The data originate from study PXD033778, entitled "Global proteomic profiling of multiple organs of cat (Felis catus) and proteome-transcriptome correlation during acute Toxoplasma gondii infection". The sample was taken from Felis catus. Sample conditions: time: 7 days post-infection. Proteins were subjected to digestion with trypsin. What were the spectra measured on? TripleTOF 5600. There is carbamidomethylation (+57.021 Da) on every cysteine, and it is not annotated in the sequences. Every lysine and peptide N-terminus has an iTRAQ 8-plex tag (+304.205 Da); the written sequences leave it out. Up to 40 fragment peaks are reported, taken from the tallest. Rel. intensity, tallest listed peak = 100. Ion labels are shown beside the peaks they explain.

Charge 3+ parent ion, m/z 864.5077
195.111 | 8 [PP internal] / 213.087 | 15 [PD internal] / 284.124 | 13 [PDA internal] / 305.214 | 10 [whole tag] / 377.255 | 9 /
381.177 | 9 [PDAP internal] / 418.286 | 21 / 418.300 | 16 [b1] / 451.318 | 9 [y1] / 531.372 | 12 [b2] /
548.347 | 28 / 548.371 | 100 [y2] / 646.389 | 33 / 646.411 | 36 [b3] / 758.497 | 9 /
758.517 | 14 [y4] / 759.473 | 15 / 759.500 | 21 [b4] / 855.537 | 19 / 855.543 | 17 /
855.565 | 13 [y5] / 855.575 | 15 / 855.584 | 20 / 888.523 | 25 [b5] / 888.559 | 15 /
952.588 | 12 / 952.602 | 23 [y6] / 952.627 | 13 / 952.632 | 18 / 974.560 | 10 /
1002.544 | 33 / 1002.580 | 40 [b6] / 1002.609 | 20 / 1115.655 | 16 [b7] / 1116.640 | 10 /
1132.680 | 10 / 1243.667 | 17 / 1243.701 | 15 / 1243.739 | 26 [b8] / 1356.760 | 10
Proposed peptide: LLDLENIQIPDAPPPIPK
Match probability: 0.99
Other candidates: none close
PTMs: only the fixed ones
Formula: C106[13C]14H199N27[15N]2O33
Neutral mass: 2590.501 Da
Order not fixed by the main ion series: I9-A12, P15-I16